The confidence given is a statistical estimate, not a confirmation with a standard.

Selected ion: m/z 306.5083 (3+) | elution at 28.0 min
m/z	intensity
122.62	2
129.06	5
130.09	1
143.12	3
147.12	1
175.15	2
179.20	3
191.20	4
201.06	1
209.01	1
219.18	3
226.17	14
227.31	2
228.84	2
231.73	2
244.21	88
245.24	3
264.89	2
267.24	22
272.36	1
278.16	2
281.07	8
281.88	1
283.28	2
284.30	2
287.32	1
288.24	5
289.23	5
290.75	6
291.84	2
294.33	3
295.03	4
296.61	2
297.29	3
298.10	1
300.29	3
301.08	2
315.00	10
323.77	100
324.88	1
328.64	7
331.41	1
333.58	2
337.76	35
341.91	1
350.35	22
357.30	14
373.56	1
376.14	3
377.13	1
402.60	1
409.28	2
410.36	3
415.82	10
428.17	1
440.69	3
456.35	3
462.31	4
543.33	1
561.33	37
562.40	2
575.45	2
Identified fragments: y2 +PK (244.21), y3 +L (357.30), y3(2+) (179.20), y4 +V (456.35), y4(2+) (228.84), y6(2+) +KD (350.35), y7(2+) +M (415.82), b2 +SM (219.18), b4 +KD (462.31), b4(2+) (231.73), b5 +V (561.33), b5(2+) (281.07), b6(2+) +L (337.76), y2-18 (226.17), a2 (191.20), b5 isotope (562.40)
Interpretation: SMKDVLPK
Probability: 90%
PTMs: none
Cleavages seen: 5 of 7
Observed mass: 916.503 Da

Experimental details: Origin (species): Magallana gigas. Sample details: material: gill mitochondria. Digestion was done with trypsin. The technique used to fragment the peptides was CID. Expect fragment mass errors of up to 0.5 m/z.